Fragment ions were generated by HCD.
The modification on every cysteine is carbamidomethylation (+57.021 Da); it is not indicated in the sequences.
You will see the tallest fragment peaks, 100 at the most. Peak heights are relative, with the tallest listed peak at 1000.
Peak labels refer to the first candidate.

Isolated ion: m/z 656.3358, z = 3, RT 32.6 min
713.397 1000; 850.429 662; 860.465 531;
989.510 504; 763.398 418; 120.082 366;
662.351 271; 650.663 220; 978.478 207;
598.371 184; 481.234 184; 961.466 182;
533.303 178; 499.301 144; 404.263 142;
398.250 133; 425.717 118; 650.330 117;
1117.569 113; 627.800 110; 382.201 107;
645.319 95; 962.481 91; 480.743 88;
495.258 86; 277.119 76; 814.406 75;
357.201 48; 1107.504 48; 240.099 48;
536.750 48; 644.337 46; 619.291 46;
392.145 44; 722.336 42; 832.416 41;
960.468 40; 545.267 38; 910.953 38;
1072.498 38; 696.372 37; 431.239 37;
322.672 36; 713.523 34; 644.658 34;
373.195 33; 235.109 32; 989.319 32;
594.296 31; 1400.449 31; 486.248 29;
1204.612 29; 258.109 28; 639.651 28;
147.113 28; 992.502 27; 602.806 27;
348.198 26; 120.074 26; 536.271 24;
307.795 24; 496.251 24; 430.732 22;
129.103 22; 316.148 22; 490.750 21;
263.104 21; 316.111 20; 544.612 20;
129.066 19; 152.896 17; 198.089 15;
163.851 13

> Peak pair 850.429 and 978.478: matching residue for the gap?
A difference of 128.049 is observed; it matches glutamine (Q), residue mass 128.059.

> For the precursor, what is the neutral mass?
The neutral mass is 1965.986 Da, from (m/z − 1.00728) × 3.

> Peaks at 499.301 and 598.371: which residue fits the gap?
Subtraction gives 99.070, which matches the residue mass of valine (V) (99.068).

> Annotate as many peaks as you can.
147.113 y1 +K, 404.263 y3 +TR, 533.303 y4 +E, 662.351 y5 +E, 763.398 y6 +T, 382.201 y6 2+, 850.429 y7 +S, 425.717 y7 2+, 978.478 y8 +Q, 627.800 y10 2+ +FE, 398.250 b3 +RLQ, 499.301 b4 +T, 598.371 b5 +V, 713.397 b6 +D, 357.201 b6 2+, 860.465 b7 +F, 430.732 b7 2+, 989.510 b8 +E, 495.258 b8 2+, 1117.569 b9 +Q, 1204.612 b10 +S, 602.806 b10 2+, 910.953 b15 2+, 129.103 y1-H2O, 644.337 y5-H2O, 645.319 y5-NH3, 322.672 y5-H2O 2+, 373.195 y6-H2O 2+, 832.416 y7-H2O, 960.468 y8-H2O, 961.466 y8-NH3, 480.743 y8-H2O 2+, 481.234 y8-NH3 2+, 545.267 y9-H2O 2+, 619.291 y10-NH3 2+, 696.372 b6-NH3, 348.198 b6-H2O 2+, 486.248 b8-H2O 2+, 594.296 b10-NH3 2+, 650.330 parent-H2O 3+, 650.663 parent-NH3 3+, 235.109 int. DF-CO, 240.099 int. EQ-H2O, 258.109 int. EQ, 263.104 int. DF, 277.119 int. FE, 392.145 int. DFE, 120.082 immonium F

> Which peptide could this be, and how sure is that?
RLQTVDFEQSTEETRK 99%